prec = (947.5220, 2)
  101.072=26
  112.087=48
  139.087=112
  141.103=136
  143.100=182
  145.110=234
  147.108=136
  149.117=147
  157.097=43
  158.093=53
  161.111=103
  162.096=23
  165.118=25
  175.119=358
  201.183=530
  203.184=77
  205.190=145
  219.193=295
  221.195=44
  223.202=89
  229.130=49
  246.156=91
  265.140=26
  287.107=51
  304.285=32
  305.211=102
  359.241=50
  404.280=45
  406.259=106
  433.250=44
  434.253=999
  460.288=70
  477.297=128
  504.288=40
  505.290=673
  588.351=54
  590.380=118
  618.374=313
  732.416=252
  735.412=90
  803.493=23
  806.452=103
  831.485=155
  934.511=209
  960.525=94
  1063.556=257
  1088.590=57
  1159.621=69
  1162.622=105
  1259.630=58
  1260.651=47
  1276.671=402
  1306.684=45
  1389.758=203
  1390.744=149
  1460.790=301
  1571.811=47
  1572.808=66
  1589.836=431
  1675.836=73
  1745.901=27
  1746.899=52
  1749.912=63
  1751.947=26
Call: (+304.21)-EAINVEQAFQTIAR, 0.99
Modifications: an iTRAQ 8-plex tag on the N-terminus
Chemical formula: C76[13C]7H136N23[15N]O26
Monoisotopic mass: 1893.0263 Da
Mass error: +1.7 ppm
Share of listed intensity explained: 62%
Backbone bonds with an ion: 13 of 13
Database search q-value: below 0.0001
Observed mass: 1893.029 Da
Annotated peaks:
  434.253 b1
  505.290 b2
  1276.671 y11
  175.119 y1
  618.374 b3
  1460.790 y13
  1063.556 y9
  732.416 b4
  934.511 y8
  1389.758 y12
  831.485 b5
  477.297 a2
  590.380 a3
  406.259 a1
  1162.622 y10
  806.452 y7
  305.211 cleaved tag
  960.525 b6
  246.156 y2
  735.412 y6
  460.288 y4
  1159.621 b8
  1259.630 y11-NH3
  1088.590 b7
  588.351 y5
  158.093 y1-NH3
  359.241 y3
  229.130 y2-NH3
  112.087 immonium R-NH3
  1306.684 b9
  101.072 immonium Q
  803.493 a5

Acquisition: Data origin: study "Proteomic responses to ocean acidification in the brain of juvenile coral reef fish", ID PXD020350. Organism(s): Acanthochromis polyacanthus. Sample conditions: material: whole brain; time: juvenile, 5 weeks old; extract: protein, tryptic peptides, SCX fractionated; mixed channels: control and elevated CO2 (short-term, long-term, inter-generational) for sensitive and tolerant parental phenotypes. Protein digestion was performed with trypsin. Instrument: Q Exactive HF.